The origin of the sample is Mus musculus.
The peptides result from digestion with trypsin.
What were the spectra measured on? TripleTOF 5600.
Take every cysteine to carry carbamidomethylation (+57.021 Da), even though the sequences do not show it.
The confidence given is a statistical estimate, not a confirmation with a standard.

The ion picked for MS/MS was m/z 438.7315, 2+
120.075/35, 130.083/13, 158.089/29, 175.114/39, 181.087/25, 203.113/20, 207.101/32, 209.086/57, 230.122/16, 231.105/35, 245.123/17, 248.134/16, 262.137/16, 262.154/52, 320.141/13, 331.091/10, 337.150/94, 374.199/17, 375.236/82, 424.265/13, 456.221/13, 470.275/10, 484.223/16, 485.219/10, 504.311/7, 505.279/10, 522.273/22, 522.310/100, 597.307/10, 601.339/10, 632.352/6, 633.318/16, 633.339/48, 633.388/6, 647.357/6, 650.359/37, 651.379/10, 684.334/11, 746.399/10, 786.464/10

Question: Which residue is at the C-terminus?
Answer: The residue is arginine (R).

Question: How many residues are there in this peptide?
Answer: A total of 7 residues.

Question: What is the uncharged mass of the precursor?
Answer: It comes to 875.448 Da, via (m/z − 1.00728) × 2.

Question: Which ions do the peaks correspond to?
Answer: y2 = 262.154, y3 = 375.236, y4 = 522.310, y5 = 650.359, y2-NH3 = 245.123, y4-NH3 = 505.279, y5-H2O = 632.352, y5-NH3 = 633.339, b3-H2O = 337.150, b4-H2O = 484.223, b5-H2O = 597.307, b6-H2O = 684.334

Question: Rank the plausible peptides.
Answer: EPQFISR
Match probability: 0.99